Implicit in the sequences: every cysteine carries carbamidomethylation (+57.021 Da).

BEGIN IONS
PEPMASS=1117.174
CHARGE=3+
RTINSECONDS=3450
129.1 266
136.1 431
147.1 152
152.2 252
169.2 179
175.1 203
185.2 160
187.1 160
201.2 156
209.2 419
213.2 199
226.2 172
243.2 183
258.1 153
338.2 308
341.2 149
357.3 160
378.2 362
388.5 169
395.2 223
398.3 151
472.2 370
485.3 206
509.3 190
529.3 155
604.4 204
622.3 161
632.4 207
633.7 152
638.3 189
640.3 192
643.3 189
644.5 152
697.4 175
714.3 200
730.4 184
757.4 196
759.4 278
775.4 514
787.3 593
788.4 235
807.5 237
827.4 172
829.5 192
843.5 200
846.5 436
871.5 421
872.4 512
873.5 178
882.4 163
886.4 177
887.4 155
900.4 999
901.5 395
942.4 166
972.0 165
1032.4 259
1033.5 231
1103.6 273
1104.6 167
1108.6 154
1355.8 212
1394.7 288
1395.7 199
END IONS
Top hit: AHEGSTGFIPAGMDGNAEVIGAYAWAHEMSSGK isolated at M+1, likely, 80% or AHEGSTGFIPAGMDGN[Deamidated]AEVIGAYAWAHEMSSGK, unlikely, 10%
Measured neutral mass: 3348.500 Da (M+1 peak)
Ions assigned, taking the likeliest candidate: y1+ 147.1, y4+ 378.2, y5+ 509.3, y6+ 638.3, y7+ 775.4, y7++ 388.5, y8+ 846.5, y9+ 1032.4, y10+ 1103.6, y13+ 1394.7, b2+ 209.2, b3+ 338.2, b4+ 395.2, b7+ 640.3, b8+ 787.3, b9+ 900.4, b17++ 807.5, y7-H2O+ 757.4, b7-H2O+ 622.3, b9-H2O+ 882.4, a8+ 759.4, imm Y 136.1, b8+ 13C 788.4, b9+ 13C 901.5, y10+ 13C 1104.6, y13+ 13C 1395.7

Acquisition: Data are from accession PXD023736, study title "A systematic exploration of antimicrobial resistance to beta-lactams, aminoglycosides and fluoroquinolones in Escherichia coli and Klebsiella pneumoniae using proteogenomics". The sample comes from Escherichia coli. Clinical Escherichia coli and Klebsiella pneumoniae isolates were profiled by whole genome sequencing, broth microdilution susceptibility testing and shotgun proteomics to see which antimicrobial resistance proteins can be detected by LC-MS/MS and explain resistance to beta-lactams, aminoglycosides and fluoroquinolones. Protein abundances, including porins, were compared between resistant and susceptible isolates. Sample conditions: material: cell pellet; medium: Mueller-Hinton II broth; time: overnight culture. Peptides were produced with trypsin as the protease. MS instrument: Orbitrap Fusion Lumos | fragmentation: HCD. Low-resolution MS/MS; allow 0.5 m/z on fragment masses.